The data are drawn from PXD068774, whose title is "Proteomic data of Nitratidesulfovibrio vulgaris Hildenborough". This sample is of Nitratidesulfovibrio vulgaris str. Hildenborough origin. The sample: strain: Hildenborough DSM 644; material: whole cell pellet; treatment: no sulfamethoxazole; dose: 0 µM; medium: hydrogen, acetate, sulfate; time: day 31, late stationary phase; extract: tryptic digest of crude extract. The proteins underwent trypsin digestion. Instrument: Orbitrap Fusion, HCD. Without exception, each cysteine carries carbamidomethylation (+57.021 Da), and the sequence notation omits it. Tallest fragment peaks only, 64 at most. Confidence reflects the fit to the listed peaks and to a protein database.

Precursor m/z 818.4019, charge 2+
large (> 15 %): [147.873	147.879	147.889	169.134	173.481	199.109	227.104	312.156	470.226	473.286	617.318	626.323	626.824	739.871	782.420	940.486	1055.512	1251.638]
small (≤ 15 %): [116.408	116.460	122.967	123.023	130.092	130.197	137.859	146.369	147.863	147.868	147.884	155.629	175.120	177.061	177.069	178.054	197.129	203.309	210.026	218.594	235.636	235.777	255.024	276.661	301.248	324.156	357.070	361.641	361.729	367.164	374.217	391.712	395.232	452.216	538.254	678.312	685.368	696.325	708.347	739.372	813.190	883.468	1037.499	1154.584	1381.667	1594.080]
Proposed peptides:
- SAPEPVN[Deamidated]GTPPDVAQR (confident, 99%)
Elemental formula: C69H110N20O26 | Monoisotopic mass: 1634.7900 Da | Intensity explained: 67% | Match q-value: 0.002 | Organism: Nitratidesulfovibrio vulgaris | Measured neutral mass: 1634.789 Da | Residues whose order the peaks leave open: S1-A2, P3-E4, P11-D12, A14-Q15
Ions assigned: 175.120 is y1, 374.217 is y3, 473.286 is y4, 685.368 is y6, 782.420 is y7, 883.468 is y8, 940.486 is y9, 1055.512 is y10, 1154.584 is y11, 1251.638 is y12, 626.323 is y12++, 739.372 is y14++, 696.325 is b7, 1037.499 is y10-H2O, 617.318 is y12-H2O++, 367.164 is b4-H2O, 678.312 is b7-H2O, 169.134 is internal PV-CO, 197.129 is internal PV, 199.109 is internal TP, 227.104 is internal PE, 312.156 is internal PVN[Deamidated], 324.156 is internal PEP, 470.226 is internal PVN[Deamidated]GT, 538.254 is internal PEPVN[Deamidated], 626.824 is y12++ M+1